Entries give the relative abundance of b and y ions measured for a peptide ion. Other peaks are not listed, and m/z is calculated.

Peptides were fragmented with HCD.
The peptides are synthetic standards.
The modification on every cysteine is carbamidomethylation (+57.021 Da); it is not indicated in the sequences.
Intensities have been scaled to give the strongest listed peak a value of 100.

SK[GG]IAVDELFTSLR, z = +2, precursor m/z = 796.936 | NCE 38
175.119 / 16 y1
288.203 / 4 y2
330.177 / 24 b2
375.235 / 5 y3
443.261 / 22 b3
476.283 / 6 y4
514.298 / 6 b4
613.367 / 4 b5
623.351 / 10 y5
736.435 / 17 y6
865.478 / 40 y7
980.505 / 49 y8
1079.573 / 44 y9
1150.610 / 100 y10
1263.694 / 80 y11

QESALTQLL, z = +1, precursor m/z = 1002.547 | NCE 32
132.102 / 16 y1
245.186 / 21 y2
258.108 / 100 b2
345.140 / 52 b3
416.178 / 96 b4
529.262 / 45 b5
630.309 / 25 b6
758.368 / 43 b7

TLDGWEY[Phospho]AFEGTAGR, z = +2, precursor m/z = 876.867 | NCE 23
175.119 / 20 y1
215.139 / 19 b2
232.140 / 22 y2
303.178 / 32 y3
461.247 / 31 y5
573.267 / 16 b5
590.289 / 18 y6
683.777 / 21 y11(2+)
737.358 / 25 y7
769.801 / 78 y13(2+)
808.395 / 31 y8
1016.376 / 18 b8
1051.424 / 53 y9
1180.467 / 100 y10
1423.568 / 25 y12

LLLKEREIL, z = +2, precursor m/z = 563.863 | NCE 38
132.102 / 6 y1
227.175 / 35 b2
245.186 / 2 y2
377.253 / 1 b6(2+)
394.237 / 13 y6(2+)
441.774 / 5 b7(2+)
450.779 / 11 y7(2+)
507.321 / 6 y8(2+)
530.330 / 15 y4
659.372 / 42 y5
787.467 / 89 y6
882.541 / 8 b7
900.551 / 100 y7
995.625 / 1 b8
1013.635 / 17 y8

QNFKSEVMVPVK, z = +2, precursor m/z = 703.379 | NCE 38
147.113 / 64 y1
243.109 / 19 b2
246.181 / 22 y2
343.234 / 100 y3
390.177 / 8 b3
442.302 / 8 y4
508.794 / 2 y9(2+)
518.272 / 3 b4
573.343 / 3 y5
605.304 / 2 b5
639.350 / 2 y11(2+)
672.411 / 2 y6
801.454 / 3 y7
833.415 / 5 b7
888.486 / 12 y8
964.456 / 5 b8
1016.581 / 4 y9
1163.649 / 2 y10

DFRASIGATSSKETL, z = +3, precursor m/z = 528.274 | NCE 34
132.102 / 87 y1
233.150 / 17 y2
263.103 / 6 b2
289.140 / 7 b5(2+)
362.192 / 4 y3
374.193 / 14 b7(2+)
383.203 / 11 y7(2+)
409.711 / 10 b8(2+)
419.204 / 11 b3
460.235 / 5 b9(2+)
547.267 / 7 b11(2+)
577.273 / 93 b5
664.351 / 61 y6
675.836 / 13 b13(2+)
690.357 / 55 b6
726.360 / 12 b14(2+)
747.378 / 100 b7
765.399 / 27 y7
818.416 / 82 b8
836.436 / 6 y8
893.457 / 7 y9
919.463 / 9 b9
1093.527 / 8 b11

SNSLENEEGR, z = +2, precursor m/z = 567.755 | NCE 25
175.119 / 3 y1
202.082 / 57 b2
232.140 / 16 y2
289.114 / 31 b3
361.183 / 17 y3
367.159 / 3 y6(2+)
402.198 / 7 b4
423.701 / 2 y7(2+)
467.217 / 12 y8(2+)
490.226 / 15 y4
524.239 / 6 y9(2+)
531.241 / 7 b5
604.269 / 58 y5
645.284 / 1 b6
733.311 / 100 y6
774.326 / 2 b7
846.395 / 42 y7
903.369 / 1 b8
933.427 / 81 y8

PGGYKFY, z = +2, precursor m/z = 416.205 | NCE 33
155.081 / 52 b2
182.081 / 100 y1
212.103 / 84 b3
252.134 / 5 b5(2+)
325.668 / 36 b6(2+)
329.150 / 41 y2
375.166 / 77 b4
457.245 / 48 y3
503.261 / 44 b5
620.308 / 7 y4
650.330 / 8 b6
677.329 / 8 y5
734.351 / 48 y6

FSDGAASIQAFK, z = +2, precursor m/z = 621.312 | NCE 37
147.113 / 43 y1
235.108 / 64 b2
294.181 / 65 y2
350.135 / 13 b3
365.218 / 88 y3
407.156 / 7 b4
478.193 / 6 b5
493.277 / 78 y4
549.230 / 4 b6
606.361 / 41 y5
636.262 / 2 b7
693.393 / 80 y6
764.430 / 100 y7
835.467 / 25 y8
892.489 / 62 y9
948.442 / 1 b10
1007.516 / 52 y10
1094.548 / 37 y11

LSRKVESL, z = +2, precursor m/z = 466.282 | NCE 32
132.102 / 52 y1
201.123 / 20 b2
219.134 / 78 y2
292.698 / 13 b5(2+)
348.177 / 2 y3
357.224 / 51 b3
366.224 / 6 y6(2+)
400.735 / 63 b7(2+)
409.740 / 100 y7(2+)
485.319 / 32 b4
575.340 / 4 y5
584.388 / 40 b5
713.430 / 96 b6
731.441 / 11 y6
800.462 / 23 b7
818.473 / 70 y7

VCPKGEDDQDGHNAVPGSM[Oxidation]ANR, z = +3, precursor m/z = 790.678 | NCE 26
260.106 / 40 b2
360.199 / 3 y3
374.674 / 4 y7(2+)
613.788 / 5 y12(2+)
669.773 / 16 b12(2+)
726.794 / 22 b13(2+)
735.331 / 3 y14(2+)
748.341 / 100 y7
762.313 / 42 b14(2+)
786.345 / 4 b7
792.845 / 6 y15(2+)
811.847 / 59 b15(2+)
847.409 / 10 y8
901.372 / 4 b8
918.446 / 13 y9
943.390 / 15 y18(2+)
1007.438 / 5 y19(2+)
1032.489 / 13 y10
1055.964 / 66 y20(2+)
1144.458 / 5 b10
1226.569 / 4 y12

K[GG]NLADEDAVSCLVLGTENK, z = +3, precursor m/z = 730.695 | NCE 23
147.113 / 8 y1
261.156 / 13 y2
357.188 / 3 b2
390.198 / 9 y3
450.707 / 6 b7(2+)
470.272 / 4 b3
486.225 / 25 b8(2+)
491.246 / 13 y4
517.271 / 5 y9(2+)
535.759 / 24 b9(2+)
541.309 / 6 b4
548.267 / 100 y5
560.787 / 12 y10(2+)
579.275 / 16 b10(2+)
656.336 / 10 b5
659.291 / 17 b11(2+)
661.352 / 81 y6
715.833 / 38 b12(2+)
760.420 / 55 y7
765.367 / 27 b13(2+)
785.379 / 5 b6
821.909 / 11 b14(2+)
850.420 / 5 b15(2+)
873.504 / 27 y8
900.406 / 11 b7
917.449 / 6 y17(2+)
971.443 / 56 b8
974.470 / 5 y18(2+)
1022.486 / 7 b18(2+)
1033.535 / 24 y9
1070.511 / 33 b9
1120.567 / 55 y10
1157.543 / 7 b10
1430.658 / 6 b12

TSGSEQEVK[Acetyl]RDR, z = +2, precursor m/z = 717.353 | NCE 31
175.119 / 100 y1
189.087 / 12 b2
246.108 / 5 b3
290.146 / 9 y2
333.140 / 8 b4
422.735 / 3 y6(2+)
446.247 / 2 y3
462.183 / 6 b5
486.765 / 55 y7(2+)
551.286 / 7 y8(2+)
590.242 / 3 b6
594.802 / 8 y9(2+)
616.353 / 2 y4
623.313 / 27 y10(2+)
666.829 / 17 y11(2+)
715.421 / 16 y5
719.284 / 11 b7
818.353 / 3 b8
972.522 / 2 y7
1144.559 / 9 b10
1259.586 / 91 b11

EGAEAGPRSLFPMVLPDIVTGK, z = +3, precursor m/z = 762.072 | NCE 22
147.113 / 1 y1
187.071 / 2 b2
258.108 / 2 b3
305.182 / 3 y3
365.211 / 14 y7(2+)
387.151 / 4 b4
421.753 / 7 y8(2+)
458.188 / 3 b5
484.743 / 4 b10(2+)
515.210 / 2 b6
517.334 / 3 y5
536.807 / 2 y10(2+)
558.278 / 23 b11(2+)
585.334 / 100 y11(2+)
606.804 / 19 b12(2+)
632.361 / 2 y6
658.868 / 18 y12(2+)
672.324 / 19 b13(2+)
721.858 / 40 b14(2+)
729.414 / 77 y7
778.401 / 20 b15(2+)
842.498 / 31 y8
885.503 / 5 y16(2+)
914.013 / 17 y17(2+)
941.567 / 25 y9
949.532 / 10 y18(2+)
968.480 / 14 b10
1014.053 / 6 y19(2+)
1049.572 / 2 y20(2+)
1072.607 / 10 y10
1115.548 / 56 b11
1169.660 / 30 y11
1343.641 / 5 b13
1442.710 / 3 b14
1555.794 / 3 b15